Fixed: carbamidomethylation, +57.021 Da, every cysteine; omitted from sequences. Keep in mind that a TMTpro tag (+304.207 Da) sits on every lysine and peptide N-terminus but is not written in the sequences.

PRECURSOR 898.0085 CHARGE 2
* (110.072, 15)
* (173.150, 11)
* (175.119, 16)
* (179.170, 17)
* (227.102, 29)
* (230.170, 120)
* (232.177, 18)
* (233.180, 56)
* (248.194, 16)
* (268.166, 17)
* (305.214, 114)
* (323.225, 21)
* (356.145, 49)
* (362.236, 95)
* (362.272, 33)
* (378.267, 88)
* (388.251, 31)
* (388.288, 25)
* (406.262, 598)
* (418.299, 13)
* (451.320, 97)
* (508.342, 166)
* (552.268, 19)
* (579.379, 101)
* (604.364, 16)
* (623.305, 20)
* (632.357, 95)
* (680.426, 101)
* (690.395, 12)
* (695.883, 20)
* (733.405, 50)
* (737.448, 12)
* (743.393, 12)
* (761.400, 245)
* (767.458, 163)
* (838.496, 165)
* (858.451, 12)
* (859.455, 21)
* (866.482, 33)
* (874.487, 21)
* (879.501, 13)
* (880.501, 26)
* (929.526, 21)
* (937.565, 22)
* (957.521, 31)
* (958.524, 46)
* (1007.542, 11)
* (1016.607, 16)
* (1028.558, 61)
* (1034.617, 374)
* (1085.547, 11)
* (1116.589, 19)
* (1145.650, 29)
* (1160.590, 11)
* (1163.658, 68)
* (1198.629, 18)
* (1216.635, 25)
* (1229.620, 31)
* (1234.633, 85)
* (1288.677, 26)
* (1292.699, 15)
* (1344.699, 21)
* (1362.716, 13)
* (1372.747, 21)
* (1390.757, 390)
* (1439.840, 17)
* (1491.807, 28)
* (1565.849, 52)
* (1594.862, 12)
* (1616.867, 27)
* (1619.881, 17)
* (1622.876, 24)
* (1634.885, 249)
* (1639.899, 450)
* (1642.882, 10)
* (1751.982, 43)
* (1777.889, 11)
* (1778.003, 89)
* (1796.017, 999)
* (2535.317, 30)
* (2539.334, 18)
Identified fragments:
- y(1) +K, 451.320
- y(2) +G, 508.342
- y(3) +A, 579.379
- y(4) +T, 680.426
- y(5) +S, 767.458
- y(6) +A, 838.496
- y(7) +V, 937.565
- y(8) +P, 1034.617
- y(9) +E, 1163.658
- y(10) +E, 1292.699
- b(1) +T, 406.262
- b(3) +PE, 632.357
- b(4) +E, 761.400
- b(5) +P, 858.451
- b(6) +V, 957.521
- b(7) +A, 1028.558
- b(9) +ST, 1216.635
- b(11) +AG, 1344.699
- y(8)-H2O, 1016.607
- y(9)-H2O, 1145.650
- b(4)-H2O, 743.393
- b(9)-H2O, 1198.629
- a(1), 378.267
- a(3), 604.364
- a(4), 733.405
- a(6), 929.526
- internal-PE, 227.102
- internal-PVA, 268.166
- internal-PEE, 356.145
- internal-PEEPV, 552.268
- internal-PEEPVA, 623.305
- intact tag, 305.214
Ranking:
1. TPEEPVASTAGK [confident, 99%]
Calculated mass: 1794.0020 Da
Error: +0.2 ppm
Cleavages seen: 11 of 11
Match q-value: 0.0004
From protein: Zinc finger protein 346 (ZNF346, A0A9F5MUQ0)
Order taken from the database: none

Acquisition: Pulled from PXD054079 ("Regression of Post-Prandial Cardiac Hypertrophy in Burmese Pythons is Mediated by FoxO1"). This one is from Python bivittatus. Conditions of this sample: material: heart ventricle tissue; mixed: pooled feeding timepoints (TMT multiplex). Proteolytic enzyme: trypsin. Instrument of acquisition: Q Exactive HF-X. Charge deconvolution was applied to those fragments whose charge was readable.